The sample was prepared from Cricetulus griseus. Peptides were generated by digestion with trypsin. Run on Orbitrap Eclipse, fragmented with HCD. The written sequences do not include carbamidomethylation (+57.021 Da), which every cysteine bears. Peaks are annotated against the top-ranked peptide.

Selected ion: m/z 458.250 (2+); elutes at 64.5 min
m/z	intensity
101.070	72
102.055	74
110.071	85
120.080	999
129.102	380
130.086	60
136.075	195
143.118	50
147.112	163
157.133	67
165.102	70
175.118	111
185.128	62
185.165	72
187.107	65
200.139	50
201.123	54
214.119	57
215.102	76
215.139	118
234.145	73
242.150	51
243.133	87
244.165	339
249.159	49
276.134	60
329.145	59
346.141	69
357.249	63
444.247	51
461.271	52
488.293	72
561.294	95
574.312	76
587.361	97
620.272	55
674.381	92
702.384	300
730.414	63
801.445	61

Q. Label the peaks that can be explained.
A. 147.112 y1; 244.165 y2; 357.249 y3; 488.293 y4; 587.361 y5; 702.384 y6; 801.445 y7; 214.119 b3; 329.145 b4; 129.102 y1-H2O; 130.086 y1-NH3; 346.141 DVM internal

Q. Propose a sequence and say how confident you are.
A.
- GGVDVMLPK (confidence 0.99)

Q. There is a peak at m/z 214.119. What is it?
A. The peak at m/z 214.119 belongs to b3, i.e. the first 3 residues (GGV), charge 1+.

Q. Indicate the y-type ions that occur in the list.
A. y1, y2, y3, y4, y5, y6 and y7.

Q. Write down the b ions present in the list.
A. b3 and b4.

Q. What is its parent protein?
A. Neuroblast differentiation-associated protein AHNAK isoform X20 (Ahnak, A0A9J7GVT0), residues 587 to 595 (not unique: other genes encoding it, 1).